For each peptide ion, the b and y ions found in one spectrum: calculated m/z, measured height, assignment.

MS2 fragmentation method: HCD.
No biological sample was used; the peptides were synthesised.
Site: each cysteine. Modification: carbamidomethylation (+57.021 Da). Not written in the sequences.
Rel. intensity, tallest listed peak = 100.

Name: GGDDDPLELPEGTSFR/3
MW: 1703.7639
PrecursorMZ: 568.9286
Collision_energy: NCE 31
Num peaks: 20
115.05 11 b2
175.12 13 y1
230.08 19 b3
322.19 4 y2
345.10 11 b4
397.20 66 y7(2+)
409.22 8 y3
453.74 4 y8(2+)
460.13 23 b5
510.27 4 y4
557.18 9 b6
567.29 40 y5
623.33 4 y11(2+)
670.27 30 b7
696.33 32 y6
793.38 100 y7
799.31 96 b8
906.47 8 y8
912.39 21 b9
1035.51 8 y9

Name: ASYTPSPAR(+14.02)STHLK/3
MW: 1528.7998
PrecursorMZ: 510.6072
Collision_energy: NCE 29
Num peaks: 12
147.11 3 y1
159.08 7 b2
260.20 3 y2
423.19 5 b4
462.27 7 y8(2+)
505.79 5 y9(2+)
554.32 100 y10(2+)
604.84 38 y11(2+)
686.37 24 y12(2+)
729.89 8 y13(2+)
923.54 3 y8
1107.63 3 y10

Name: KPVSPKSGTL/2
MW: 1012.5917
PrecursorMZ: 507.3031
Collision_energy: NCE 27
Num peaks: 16
132.10 2 y1
226.15 19 b2
233.15 6 y2
325.22 16 b3
377.20 3 y4
412.26 13 b4
441.76 12 b9(2+)
443.26 77 y9(2+)
505.30 4 y5
509.31 3 b5
602.35 33 y6
637.40 4 b6
689.38 46 y7
781.46 4 b8
788.45 30 y8
885.50 100 y9

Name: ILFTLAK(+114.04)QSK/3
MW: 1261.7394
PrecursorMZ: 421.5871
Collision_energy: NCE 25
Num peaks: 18
147.11 11 y1
227.18 60 b2
234.14 19 y2
302.67 6 y4(2+)
338.19 10 y5(2+)
362.20 35 y3
374.24 6 b3
394.73 28 y6(2+)
445.26 28 y7(2+)
475.29 13 b4
518.79 90 y8(2+)
575.33 31 y9(2+)
588.38 3 b5
604.34 46 y4
675.38 100 y5
788.46 91 y6
889.51 57 y7
1036.58 4 y8

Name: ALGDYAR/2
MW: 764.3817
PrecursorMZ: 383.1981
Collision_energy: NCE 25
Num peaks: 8
175.12 3 y1
185.13 14 b2
246.16 1 y2
347.68 6 y6(2+)
409.22 17 y3
524.25 5 y4
581.27 100 y5
694.35 6 y6

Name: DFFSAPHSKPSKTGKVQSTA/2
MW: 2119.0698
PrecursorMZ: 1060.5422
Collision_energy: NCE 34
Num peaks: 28
263.10 100 b2
406.19 17 y4
410.17 46 b3
497.20 24 b4
633.36 11 y6
659.87 9 y13(2+)
690.38 19 y7
728.40 15 y14(2+)
776.93 88 y15(2+)
791.43 30 y8
802.35 22 b7
808.41 20 b15(2+)
812.44 17 y16(2+)
855.96 17 y17(2+)
857.95 26 b16(2+)
889.38 27 b8
919.52 10 y9
921.98 42 b17(2+)
929.49 9 y18(2+)
965.49 21 b18(2+)
1003.03 13 y19(2+)
1006.55 9 y10
1016.02 19 b19(2+)
1017.48 45 b9
1103.61 77 y11
1231.70 21 y12
1318.73 16 y13
1552.84 17 y15

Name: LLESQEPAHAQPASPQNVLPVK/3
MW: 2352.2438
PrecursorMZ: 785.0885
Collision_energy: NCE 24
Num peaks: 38
147.11 3 y1
227.18 91 b2
343.23 27 y3
356.22 26 b3
443.25 8 b4
447.77 20 y8(2+)
456.32 7 y4
491.29 6 y9(2+)
538.77 1 b10(2+)
571.31 7 b5
575.33 34 y11(2+)
602.80 19 b11(2+)
639.36 1 y12(2+)
651.33 2 b12(2+)
669.43 2 y6
686.85 5 b13(2+)
700.35 9 b6
730.36 5 b14(2+)
743.41 4 y14(2+)
797.49 1 y7
827.46 49 y16(2+)
891.98 26 y17(2+)
894.54 20 y8
949.47 3 b18(2+)
956.01 14 y18(2+)
981.57 14 y9
999.52 71 y19(2+)
1005.50 1 b9
1006.02 2 b19(2+)
1052.61 2 y10
1064.05 100 y20(2+)
1076.54 2 b10
1120.59 7 y21(2+)
1149.66 27 y11
1204.60 10 b11
1277.72 2 y12
1348.76 2 y13
1459.72 2 b14

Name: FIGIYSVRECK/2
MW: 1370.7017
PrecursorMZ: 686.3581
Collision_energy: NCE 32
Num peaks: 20
147.11 4 y1
261.16 30 b2
307.14 8 y2
318.18 51 b3
431.27 4 b4
436.19 1 y3
471.23 9 y7(2+)
527.77 5 y8(2+)
556.28 35 y9(2+)
592.29 6 y4
612.82 13 y10(2+)
691.36 7 y5
778.39 28 y6
936.53 2 b8
941.45 77 y7
1054.54 9 y8
1065.57 3 b9
1111.56 100 y9
1224.64 3 y10
1225.60 3 b10

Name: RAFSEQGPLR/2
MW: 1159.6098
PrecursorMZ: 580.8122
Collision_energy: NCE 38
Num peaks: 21
175.12 100 y1
228.15 6 b2
288.20 8 y2
296.15 2 b5(2+)
360.18 6 b6(2+)
375.21 9 b3
385.26 9 y3
388.69 12 b7(2+)
437.21 3 b8(2+)
442.28 18 y4
462.25 9 b4
570.34 45 y5
591.29 48 b5
699.38 9 y6
719.35 20 b6
776.37 65 b7
786.41 23 y7
873.42 4 b8
933.48 34 y8
986.51 17 b9
1004.52 44 y9

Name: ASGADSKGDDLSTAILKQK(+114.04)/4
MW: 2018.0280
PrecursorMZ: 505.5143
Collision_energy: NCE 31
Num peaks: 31
131.08 51 y1(2+)
159.08 45 b2
216.10 7 b3
261.16 13 y1
287.14 5 b4
315.70 4 y4(2+)
372.24 9 y5(2+)
389.21 19 y2
402.16 3 b5
407.76 3 y6(2+)
452.69 5 b10(2+)
458.28 3 y7(2+)
489.19 2 b6
501.80 2 y8(2+)
509.23 6 b11(2+)
517.31 59 y3
552.74 2 b12(2+)
601.99 3 y16(3+)
603.27 3 b13(2+)
617.29 3 b7
620.99 2 y17(3+)
630.39 100 y4
743.48 48 y5
814.51 26 y6
866.96 2 y15(2+)
904.36 11 b10
915.56 12 y7
1002.59 5 y8
1017.45 5 b11
1205.53 4 b13
1276.57 2 b14

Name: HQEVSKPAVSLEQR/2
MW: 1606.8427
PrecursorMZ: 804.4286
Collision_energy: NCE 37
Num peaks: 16
175.12 14 y1
266.12 47 b2
303.18 27 y2
395.17 24 b3
494.24 16 b4
632.34 8 y5
709.36 6 b6
731.40 8 y6
735.90 4 y13(2+)
802.44 5 y7
899.49 100 y8
1027.59 18 y9
1114.62 40 y10
1213.69 24 y11
1342.73 46 y12
1470.79 9 y13

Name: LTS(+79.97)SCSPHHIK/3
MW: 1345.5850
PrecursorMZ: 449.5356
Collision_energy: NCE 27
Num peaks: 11
147.11 96 y1
215.14 68 b2
260.20 33 y2
316.19 31 y5(2+)
397.26 43 y3
439.72 29 y7(2+)
483.23 64 y8(2+)
566.73 100 y9(2+)
617.26 49 y10(2+)
631.37 90 y5
718.40 52 y6

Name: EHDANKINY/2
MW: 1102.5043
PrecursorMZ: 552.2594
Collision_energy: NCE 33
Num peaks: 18
182.08 30 y1
267.11 100 b2
296.12 54 y2
326.18 3 y5(2+)
348.16 2 b6(2+)
382.14 31 b3
404.70 7 b7(2+)
409.21 3 y3
461.72 21 b8(2+)
487.74 51 y8(2+)
537.30 12 y4
567.22 26 b5
651.35 12 y5
695.31 22 b6
722.38 14 y6
808.39 16 b7
837.41 32 y7
922.44 3 b8